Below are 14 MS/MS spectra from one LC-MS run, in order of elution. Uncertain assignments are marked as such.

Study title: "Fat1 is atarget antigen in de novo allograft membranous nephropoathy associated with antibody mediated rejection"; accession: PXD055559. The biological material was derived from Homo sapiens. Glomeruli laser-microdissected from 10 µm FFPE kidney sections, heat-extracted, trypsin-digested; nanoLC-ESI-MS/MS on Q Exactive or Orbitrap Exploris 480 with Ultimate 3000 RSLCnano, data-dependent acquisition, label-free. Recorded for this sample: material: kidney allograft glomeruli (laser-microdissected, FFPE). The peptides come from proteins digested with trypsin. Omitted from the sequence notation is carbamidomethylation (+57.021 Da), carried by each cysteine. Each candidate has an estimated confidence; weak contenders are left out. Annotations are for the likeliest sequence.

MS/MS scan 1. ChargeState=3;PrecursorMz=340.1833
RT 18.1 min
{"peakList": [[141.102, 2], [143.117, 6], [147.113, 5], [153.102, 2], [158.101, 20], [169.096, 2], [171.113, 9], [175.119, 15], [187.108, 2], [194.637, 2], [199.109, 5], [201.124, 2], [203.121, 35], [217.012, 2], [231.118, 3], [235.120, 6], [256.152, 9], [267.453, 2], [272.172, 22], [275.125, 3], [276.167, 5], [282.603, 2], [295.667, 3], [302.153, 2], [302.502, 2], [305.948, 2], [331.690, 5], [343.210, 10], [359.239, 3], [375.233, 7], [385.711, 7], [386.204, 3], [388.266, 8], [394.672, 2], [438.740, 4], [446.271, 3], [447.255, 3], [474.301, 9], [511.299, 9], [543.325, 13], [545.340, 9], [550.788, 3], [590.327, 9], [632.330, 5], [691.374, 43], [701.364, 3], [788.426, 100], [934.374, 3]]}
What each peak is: internal PT-CO at 171.113, y1 at 175.119, y3++ at 194.637, internal PT at 199.109, a2 at 203.121, b2 at 231.118, y5++ at 295.667, y7-H2O++ at 385.711, y7-NH3++ at 386.204, y3 at 388.266, y5 at 590.327, y6 at 691.374, y7 at 788.426
Match: MVPTSDK[+28.0313]GR, strong, 90%
Monoisotopic mass: 1017.5277 Da
Intensity explained: 56%
Protein: Elongation factor 2 (EEF2, P13639)

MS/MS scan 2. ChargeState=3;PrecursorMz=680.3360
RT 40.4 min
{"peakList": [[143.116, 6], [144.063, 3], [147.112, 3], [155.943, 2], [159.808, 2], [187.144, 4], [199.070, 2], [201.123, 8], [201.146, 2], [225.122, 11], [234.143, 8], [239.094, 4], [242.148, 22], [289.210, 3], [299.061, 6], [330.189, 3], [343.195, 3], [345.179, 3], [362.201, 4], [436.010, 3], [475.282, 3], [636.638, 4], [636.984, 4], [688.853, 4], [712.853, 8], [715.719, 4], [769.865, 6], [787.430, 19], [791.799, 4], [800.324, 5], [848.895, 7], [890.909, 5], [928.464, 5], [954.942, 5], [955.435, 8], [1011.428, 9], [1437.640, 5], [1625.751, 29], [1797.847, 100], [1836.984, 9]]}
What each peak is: nothing assigned
Match: unidentified

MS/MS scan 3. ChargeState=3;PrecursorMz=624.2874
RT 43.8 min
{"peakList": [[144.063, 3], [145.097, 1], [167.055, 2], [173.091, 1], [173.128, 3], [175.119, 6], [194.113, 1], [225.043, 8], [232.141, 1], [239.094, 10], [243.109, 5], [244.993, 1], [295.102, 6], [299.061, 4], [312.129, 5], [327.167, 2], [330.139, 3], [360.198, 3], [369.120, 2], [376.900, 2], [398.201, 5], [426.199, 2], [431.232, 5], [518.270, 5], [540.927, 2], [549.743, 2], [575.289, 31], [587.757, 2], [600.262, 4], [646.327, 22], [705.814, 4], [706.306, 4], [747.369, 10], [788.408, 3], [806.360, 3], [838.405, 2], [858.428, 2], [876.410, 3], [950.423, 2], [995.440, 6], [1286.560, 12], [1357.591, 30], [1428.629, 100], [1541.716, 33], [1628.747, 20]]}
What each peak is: internal TA-CO at 145.097, internal TA at 173.091, y1 at 175.119, y2 at 232.141, b3 at 243.109, b4-H2O at 312.129, b4 at 330.139, y3 at 360.198, b5-NH3 at 426.199, y4 at 431.232, y5 at 518.270, y11++ at 549.743, y6 at 575.289, y12++ at 600.262, y7 at 646.327, y15-H2O++ at 705.814, y15-NH3++ at 706.306, y8 at 747.369, y17-NH3++ at 806.360, y9 at 876.410, b11 at 995.440, y13 at 1286.560, y14 at 1357.591, y15 at 1428.629, y16 at 1541.716, y17 at 1628.747
Match: AGNSLAASTAEETAGSAQGR with a sodium ion in place of a proton (+21.982 Da) (unlocalised), strong, 90%
Protein: Laminin subunit beta-2 (LAMB2, P55268)

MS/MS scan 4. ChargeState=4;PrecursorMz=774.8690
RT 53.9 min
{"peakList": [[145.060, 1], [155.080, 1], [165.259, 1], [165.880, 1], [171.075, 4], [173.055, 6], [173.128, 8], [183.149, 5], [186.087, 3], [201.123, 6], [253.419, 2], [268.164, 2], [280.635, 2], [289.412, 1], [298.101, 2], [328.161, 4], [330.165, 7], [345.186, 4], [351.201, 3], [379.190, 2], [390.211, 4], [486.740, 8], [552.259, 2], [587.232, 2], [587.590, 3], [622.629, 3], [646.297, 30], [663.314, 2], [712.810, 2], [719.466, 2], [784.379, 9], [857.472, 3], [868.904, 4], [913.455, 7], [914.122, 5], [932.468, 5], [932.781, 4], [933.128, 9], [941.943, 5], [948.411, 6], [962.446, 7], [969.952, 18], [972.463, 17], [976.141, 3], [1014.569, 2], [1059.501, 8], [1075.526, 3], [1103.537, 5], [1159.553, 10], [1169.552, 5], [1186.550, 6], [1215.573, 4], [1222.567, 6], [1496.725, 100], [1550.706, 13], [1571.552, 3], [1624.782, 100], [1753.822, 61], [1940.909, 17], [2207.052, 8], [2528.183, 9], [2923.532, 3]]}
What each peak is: nothing assigned
Match: no peptide assigned

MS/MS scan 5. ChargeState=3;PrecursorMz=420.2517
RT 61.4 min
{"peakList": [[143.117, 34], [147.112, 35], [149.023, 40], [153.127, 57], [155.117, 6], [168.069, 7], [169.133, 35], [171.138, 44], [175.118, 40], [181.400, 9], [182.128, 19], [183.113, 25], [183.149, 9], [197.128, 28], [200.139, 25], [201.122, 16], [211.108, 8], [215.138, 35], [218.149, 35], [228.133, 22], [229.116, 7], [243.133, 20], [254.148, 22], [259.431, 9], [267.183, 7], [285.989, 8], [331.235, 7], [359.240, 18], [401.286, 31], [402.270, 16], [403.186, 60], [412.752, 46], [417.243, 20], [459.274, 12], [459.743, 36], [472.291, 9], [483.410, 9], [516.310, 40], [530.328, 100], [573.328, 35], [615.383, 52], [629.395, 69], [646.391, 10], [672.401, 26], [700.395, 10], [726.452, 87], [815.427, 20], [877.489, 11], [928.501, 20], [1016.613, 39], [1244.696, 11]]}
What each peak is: y1 at 147.112, y2-H2O at 200.139, y2-NH3 at 201.122, a2 at 215.138, y2 at 218.149, b2 at 243.133, y3 at 331.235, y4 at 402.270, y8++ at 459.274, y10++ at 573.328, y6 at 646.391, b8 at 928.501, y9 at 1016.613
Match: IEVEK[+14.0157]PFAIAK, moderate, 70% or IEVE[+14.0157]KPFAIAK, very weak, 15%
Protein: Peptidyl-prolyl cis-trans isomerase B (PPIB, P23284)

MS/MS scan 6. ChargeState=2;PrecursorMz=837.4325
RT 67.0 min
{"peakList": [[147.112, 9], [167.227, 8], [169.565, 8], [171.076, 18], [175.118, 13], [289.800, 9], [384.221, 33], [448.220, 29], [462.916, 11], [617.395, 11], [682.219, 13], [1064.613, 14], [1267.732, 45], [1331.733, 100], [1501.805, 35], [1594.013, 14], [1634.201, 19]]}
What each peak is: y1 at 147.112, internal P[+15.9949]G at 171.076, y4 at 448.220, internal PPPVIL at 617.395, y10 at 1064.613, y13 at 1331.733, y15 at 1501.805
Match: GDP[+15.9949]GPP[+15.9949]GPPPVILP[+15.9949]GMK, very weak, 30% or anything else, moderate, 70%

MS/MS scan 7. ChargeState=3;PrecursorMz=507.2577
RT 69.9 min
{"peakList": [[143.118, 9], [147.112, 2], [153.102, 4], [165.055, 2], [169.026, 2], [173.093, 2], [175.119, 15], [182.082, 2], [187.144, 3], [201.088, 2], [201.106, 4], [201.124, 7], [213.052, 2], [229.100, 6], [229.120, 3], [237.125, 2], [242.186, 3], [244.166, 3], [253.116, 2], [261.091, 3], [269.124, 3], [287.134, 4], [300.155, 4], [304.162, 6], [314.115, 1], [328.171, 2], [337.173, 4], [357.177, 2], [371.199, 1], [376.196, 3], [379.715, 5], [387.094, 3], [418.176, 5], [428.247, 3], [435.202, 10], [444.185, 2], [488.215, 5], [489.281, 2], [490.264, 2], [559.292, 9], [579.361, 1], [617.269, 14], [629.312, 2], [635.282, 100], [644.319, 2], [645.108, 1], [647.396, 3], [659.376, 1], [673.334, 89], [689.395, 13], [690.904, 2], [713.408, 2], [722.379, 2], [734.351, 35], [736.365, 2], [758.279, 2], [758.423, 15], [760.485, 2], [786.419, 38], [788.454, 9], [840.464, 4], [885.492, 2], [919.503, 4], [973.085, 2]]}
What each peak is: internal EA-CO at 173.093, y1 at 175.119, internal EA at 201.088, internal VE-CO at 201.124, internal VE at 229.120, b2 at 242.186, internal ME at 261.091, y2-NH3 at 287.134, internal VEA at 300.155, y2 at 304.162, b6++ at 337.173, y3-NH3 at 418.176, b4 at 428.247, y3 at 435.202, b5 at 559.292, y5-H2O at 617.269, y5 at 635.282, b6 at 673.334, y6 at 734.351, a7 at 758.423, b7 at 786.419, b8 at 885.492
Match: VK[+14.0157]EGMNIVEAMER, strong, 85% or anything else, very weak, 15%
Monoisotopic mass: 1518.7534 Da
Intensity explained: 75%
Protein: Peptidyl-prolyl cis-trans isomerase A (PPIA, P62937)

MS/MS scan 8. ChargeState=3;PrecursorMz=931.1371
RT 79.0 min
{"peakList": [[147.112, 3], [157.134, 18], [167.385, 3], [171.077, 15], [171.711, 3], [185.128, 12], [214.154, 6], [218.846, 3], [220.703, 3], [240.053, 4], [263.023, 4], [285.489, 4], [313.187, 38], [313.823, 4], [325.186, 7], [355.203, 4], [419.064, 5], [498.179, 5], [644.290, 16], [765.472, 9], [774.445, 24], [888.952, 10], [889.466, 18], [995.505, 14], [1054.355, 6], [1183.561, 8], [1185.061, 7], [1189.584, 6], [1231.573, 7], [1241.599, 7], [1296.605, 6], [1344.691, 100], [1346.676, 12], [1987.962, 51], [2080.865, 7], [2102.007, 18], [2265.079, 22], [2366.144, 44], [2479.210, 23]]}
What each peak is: a2 at 157.134, b2 at 185.128, b3 at 313.187, internal PDESSK at 644.290, y7 at 774.445, y8 at 889.466, y21++ at 1183.561, y12 at 1344.691, y18 at 1987.962, y19 at 2102.007, y20 at 2265.079, y21 at 2366.144, y22 at 2479.210
Match: AIQLTYNPDESSKPNMIDAATLK[+27.9949]SR, very weak, 25% or AIQLTYNPDESSKPNMIDAATLKS[+27.9949]R, very weak, 10% or anything else, moderate, 65%

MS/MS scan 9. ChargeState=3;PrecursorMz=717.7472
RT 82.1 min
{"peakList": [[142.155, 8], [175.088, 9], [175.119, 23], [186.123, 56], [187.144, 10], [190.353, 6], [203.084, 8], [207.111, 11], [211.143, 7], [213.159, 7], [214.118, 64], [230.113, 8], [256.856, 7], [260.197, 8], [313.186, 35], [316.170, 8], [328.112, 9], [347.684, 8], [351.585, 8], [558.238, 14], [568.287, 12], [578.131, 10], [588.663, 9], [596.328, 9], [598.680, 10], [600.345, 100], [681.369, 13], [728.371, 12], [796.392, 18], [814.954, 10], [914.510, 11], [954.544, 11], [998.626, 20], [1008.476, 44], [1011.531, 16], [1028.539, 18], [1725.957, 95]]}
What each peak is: a2 at 186.123, y3++ at 187.144, internal LP at 211.143, internal VL at 213.159, b2 at 214.118, y2 at 260.197, b3 at 313.186, internal PTETE at 558.238, y15++ at 814.954, y9 at 998.626, y16 at 1725.957
Match: NVVLPTETEVAPAK[+14.0157]DVTLLK, very weak, 30% or NVVLPTETEVAPAKD[+14.0157]VTLLK, very weak, 5% or anything else, moderate, 65%

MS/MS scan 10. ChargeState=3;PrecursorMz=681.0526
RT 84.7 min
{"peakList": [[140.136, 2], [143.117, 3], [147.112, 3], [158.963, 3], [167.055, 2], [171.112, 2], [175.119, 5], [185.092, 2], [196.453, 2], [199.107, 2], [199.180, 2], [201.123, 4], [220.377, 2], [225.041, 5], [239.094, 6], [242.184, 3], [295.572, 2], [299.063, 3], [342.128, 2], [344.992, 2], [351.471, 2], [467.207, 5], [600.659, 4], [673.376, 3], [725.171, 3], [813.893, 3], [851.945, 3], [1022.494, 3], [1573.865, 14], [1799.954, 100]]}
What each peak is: nothing assigned
Match: unassigned

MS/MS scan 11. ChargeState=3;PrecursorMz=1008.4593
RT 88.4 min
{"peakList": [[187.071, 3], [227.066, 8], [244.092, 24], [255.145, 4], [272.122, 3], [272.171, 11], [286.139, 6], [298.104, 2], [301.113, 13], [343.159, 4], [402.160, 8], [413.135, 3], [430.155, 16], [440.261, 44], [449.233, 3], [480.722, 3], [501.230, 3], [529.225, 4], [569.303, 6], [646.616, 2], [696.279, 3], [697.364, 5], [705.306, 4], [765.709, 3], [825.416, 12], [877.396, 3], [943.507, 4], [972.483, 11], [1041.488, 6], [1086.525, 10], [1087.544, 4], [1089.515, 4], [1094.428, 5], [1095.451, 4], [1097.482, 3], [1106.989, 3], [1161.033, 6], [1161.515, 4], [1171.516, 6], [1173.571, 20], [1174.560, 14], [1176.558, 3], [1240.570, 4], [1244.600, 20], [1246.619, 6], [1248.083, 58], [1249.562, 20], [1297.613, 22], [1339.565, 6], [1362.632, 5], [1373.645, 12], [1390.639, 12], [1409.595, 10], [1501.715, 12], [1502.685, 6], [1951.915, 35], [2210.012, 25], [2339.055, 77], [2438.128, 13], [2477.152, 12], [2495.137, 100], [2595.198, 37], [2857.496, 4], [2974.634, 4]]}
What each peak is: internal GE at 187.071, b2-NH3 at 227.066, b2 at 244.092, y2-NH3 at 255.145, internal AEA at 272.122, y2 at 272.171, internal GEV at 286.139, b3 at 301.113, internal GEVG at 343.159, a4 at 402.160, b4-NH3 at 413.135, b4 at 430.155, y4 at 440.261, a5 at 501.230, b5 at 529.225, y5 at 569.303, y6 at 697.364, y7 at 825.416, y8 at 972.483, y9 at 1086.525, b10 at 1094.428, y21-H2O++ at 1161.033, y21-NH3++ at 1161.515, y10 at 1173.571, y11 at 1244.600, y23++ at 1248.083, y24++ at 1297.613, y12 at 1373.645, y26++ at 1390.639, b13 at 1409.595, y14 at 1501.715, y20 at 2210.012, y21 at 2339.055, y22 at 2438.128, y23-H2O at 2477.152, y23 at 2495.137
Match: DQGEVGVEEEPFALGAEASNFQQEPAPR, carrying a sodium ion in place of a proton (+21.982 Da) at an undetermined site, strong, 90%
Protein: Synaptopodin (SYNPO, Q8N3V7)

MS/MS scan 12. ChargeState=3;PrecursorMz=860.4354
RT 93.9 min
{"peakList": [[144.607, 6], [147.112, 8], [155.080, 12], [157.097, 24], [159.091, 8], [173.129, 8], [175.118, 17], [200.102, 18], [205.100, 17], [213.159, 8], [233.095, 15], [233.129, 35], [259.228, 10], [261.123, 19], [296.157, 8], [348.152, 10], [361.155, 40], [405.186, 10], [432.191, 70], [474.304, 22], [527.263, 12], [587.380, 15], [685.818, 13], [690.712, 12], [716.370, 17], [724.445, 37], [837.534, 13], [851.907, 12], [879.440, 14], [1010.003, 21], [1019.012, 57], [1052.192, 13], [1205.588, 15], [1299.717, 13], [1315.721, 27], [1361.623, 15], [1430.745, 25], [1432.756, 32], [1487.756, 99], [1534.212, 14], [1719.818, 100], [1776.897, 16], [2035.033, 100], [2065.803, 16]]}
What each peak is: y2++ at 144.607, internal VG at 157.097, y1 at 175.118, internal QA at 200.102, a2 at 205.100, internal VL at 213.159, b2 at 233.095, internal PY-CO at 233.129, internal PY at 261.123, b3 at 361.155, b4 at 432.191, y4 at 474.304, b5-H2O at 527.263, y5 at 587.380, y6 at 724.445, y7 at 837.534, y16-NH3++ at 879.440, y11 at 1315.721, y12 at 1430.745, y13 at 1487.756, y18 at 2035.033
Match: TMQALPYSTVGN[+0.9840]SNNYLHLSVLR, strong, 85% or TMQALPYSTVGNSN[+0.9840]NYLHLSVLR, very weak, 5% or TMQALPYSTVGNSNN[+0.9840]YLHLSVLR, very weak, 5%
Monoisotopic mass: 2578.2850 Da
Intensity explained: 59%
Protein: Complement C3 (C3, P01024)

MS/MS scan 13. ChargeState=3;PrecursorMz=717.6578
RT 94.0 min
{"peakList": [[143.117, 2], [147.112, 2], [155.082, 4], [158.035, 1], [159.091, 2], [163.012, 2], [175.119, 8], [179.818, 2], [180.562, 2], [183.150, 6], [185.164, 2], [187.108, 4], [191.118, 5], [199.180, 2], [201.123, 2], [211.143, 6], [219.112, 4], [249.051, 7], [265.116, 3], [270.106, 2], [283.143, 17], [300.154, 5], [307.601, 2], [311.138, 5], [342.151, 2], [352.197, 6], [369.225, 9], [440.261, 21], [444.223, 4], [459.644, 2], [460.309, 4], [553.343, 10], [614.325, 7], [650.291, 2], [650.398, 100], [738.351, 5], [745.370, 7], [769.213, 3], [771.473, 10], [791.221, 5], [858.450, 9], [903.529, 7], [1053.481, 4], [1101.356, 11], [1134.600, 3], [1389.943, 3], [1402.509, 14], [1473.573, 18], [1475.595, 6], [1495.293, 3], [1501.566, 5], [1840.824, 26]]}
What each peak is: internal PG at 155.082, y1 at 175.119, internal PL-CO at 183.150, internal PL at 211.143, a2 at 283.143, b2 at 311.138, y3-NH3 at 352.197, y3 at 369.225, y4 at 440.261, y5 at 553.343, y6 at 650.398, y14++ at 738.351, y9 at 903.529, b9 at 1101.356, b12 at 1402.509, a13 at 1473.573, b13 at 1501.566, y17 at 1840.824
Match: YFSYDCGADFPGVPLAPPR + a sodium ion in place of a proton (+21.982 Da) (site open), strong, 90%
Protein: Laminin subunit beta-2 (LAMB2, P55268)

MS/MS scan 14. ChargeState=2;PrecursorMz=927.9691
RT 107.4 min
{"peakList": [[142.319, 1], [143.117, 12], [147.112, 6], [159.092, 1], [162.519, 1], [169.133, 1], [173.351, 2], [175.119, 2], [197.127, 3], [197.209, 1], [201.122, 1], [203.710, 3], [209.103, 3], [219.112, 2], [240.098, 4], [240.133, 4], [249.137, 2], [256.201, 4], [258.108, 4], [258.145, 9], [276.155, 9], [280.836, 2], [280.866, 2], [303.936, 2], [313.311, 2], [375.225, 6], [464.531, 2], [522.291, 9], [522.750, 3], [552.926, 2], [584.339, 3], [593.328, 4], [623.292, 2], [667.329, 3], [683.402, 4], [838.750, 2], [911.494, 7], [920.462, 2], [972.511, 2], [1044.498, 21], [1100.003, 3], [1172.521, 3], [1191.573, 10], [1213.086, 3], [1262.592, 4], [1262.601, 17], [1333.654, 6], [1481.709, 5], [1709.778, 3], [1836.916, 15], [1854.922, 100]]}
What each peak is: y1 at 147.112, b2-H2O at 240.098, b2 at 258.108, y2-H2O at 258.145, y2 at 276.155, y3 at 375.225, y4 at 522.291, b9++ at 522.750, b5 at 584.339, y5 at 593.328, b11-NH3++ at 623.292, b12++ at 667.329, b6 at 683.402, b9 at 1044.498, y10 at 1172.521, b10 at 1191.573, b11 at 1262.601, b12 at 1333.654, parent at 1854.922
Match: EQLK[+14.0157]AVMDDFAAFVEK, strong, 85% or anything else, very weak, 15%
Monoisotopic mass: 1853.9233 Da
Intensity explained: 69%
Protein: Albumin (ALB, P02768)